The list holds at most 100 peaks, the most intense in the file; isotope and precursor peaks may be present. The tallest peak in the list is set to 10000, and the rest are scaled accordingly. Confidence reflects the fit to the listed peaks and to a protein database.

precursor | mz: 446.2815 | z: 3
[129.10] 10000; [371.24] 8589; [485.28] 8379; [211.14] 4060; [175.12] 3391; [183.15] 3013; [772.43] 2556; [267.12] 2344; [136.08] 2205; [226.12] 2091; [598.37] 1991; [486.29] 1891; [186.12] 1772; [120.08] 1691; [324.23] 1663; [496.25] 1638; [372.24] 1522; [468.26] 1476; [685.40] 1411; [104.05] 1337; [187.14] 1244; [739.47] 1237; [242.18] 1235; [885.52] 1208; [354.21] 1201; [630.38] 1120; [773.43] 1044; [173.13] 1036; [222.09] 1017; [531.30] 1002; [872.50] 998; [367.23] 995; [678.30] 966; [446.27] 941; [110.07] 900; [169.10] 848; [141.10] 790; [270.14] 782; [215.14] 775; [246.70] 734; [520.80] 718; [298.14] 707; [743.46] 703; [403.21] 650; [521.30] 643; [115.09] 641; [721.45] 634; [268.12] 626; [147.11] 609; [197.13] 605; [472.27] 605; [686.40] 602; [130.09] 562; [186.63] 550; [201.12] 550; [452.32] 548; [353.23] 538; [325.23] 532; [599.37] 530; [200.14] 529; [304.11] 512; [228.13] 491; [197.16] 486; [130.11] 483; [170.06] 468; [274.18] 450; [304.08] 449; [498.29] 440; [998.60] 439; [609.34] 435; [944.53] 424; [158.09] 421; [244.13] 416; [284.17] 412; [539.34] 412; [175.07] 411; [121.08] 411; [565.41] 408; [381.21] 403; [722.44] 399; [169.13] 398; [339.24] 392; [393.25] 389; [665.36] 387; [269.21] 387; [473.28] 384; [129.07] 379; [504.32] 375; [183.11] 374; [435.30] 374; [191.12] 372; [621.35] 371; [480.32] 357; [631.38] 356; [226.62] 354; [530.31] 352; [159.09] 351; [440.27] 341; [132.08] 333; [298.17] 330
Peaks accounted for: 175.12: y1; 274.18: y2; 371.24: y3; 186.12: y3(2+); 485.28: y4; 598.37: y5; 685.40: y6; 772.43: y7; 885.52: y8; 998.60: y9; 242.18: b2; 339.24: b3; 452.32: b4; 565.41: b5; 739.47: b7; 158.09: y1-17; 354.21: y3-17; 468.26: y4-17; 435.30: b4-17; 721.45: b7-18; 722.44: b7-17; 324.23: int(PLI); 498.29: int(PLISS); 186.63: y3(2+)+i; 325.23: int(PLI)+i; 372.24: y3+i; 486.29: y4+i; 599.37: y5+i; 686.40: y6+i; 773.43: y7+i
Plausible peptides:
1. LKPLISSLNPVR [almost certain]
Elemental formula: C61H109N17O16
Mass error: -0.9 ppm
Bond coverage: 10 of 11
Observed mass: 1335.823 Da
Likely also present: MYPAELVKPMR/3 at m/z 445.57, with 531.30: y4; 630.38: y5; 743.46: y6; 872.50: y7

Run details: Sampled organism(s): Maribacter sp. MAR_2009_72. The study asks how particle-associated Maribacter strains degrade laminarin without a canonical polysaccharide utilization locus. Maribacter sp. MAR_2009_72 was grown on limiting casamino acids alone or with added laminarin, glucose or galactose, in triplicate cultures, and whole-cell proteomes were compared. Recorded for this sample: strain: MAR_2009_72 (DSM 29384); material: cells; medium: HaHa_100V with 0.3 g/L casamino acids; treatment: galactose; dose: 2 g/L; time: harvest at OD600 0.25. The digest was prepared with trypsin. The instrument was Q Exactive HF, and the fragmentation method was HCD.